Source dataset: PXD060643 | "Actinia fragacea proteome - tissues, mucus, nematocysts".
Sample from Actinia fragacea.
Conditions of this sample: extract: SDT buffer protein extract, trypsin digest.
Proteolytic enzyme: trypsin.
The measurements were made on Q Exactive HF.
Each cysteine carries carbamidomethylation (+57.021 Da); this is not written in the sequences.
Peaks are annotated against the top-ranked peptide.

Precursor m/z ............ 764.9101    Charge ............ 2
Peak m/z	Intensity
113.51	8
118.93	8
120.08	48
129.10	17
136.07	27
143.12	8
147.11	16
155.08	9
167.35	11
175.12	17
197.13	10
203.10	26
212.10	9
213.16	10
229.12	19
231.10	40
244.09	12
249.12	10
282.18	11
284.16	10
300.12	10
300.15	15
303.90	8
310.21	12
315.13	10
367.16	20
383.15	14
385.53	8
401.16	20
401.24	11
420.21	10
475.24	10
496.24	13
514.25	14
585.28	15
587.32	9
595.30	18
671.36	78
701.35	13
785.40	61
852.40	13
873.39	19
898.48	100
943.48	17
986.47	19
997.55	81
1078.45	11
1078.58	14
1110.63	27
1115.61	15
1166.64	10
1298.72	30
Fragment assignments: y1 at 175.12 | y3 at 475.24 | y5 at 671.36 | y6 at 785.40 | y7 at 898.48 | y8 at 997.55 | y9 at 1110.63 | y11 at 1298.72 | b2 at 231.10 | b3-H2O at 300.12 | b4-H2O at 401.16 | b5-H2O at 514.25 | a2 at 203.10 | internal PV at 197.13 | internal NP at 212.10 | internal LV at 213.16 | internal STLV at 401.24
Assignment: TESTLVLNPVNWR
ID confidence: 99%
Also possible: none in contention
PTMs: none
Calculated monoisotopic mass: 1527.8045 Da
Error: +0.7 ppm
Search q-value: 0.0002
Measured neutral mass: 1527.806 Da
Residues the ladder does not order: T1-E2, S3-T4, P9-V10, N11-W12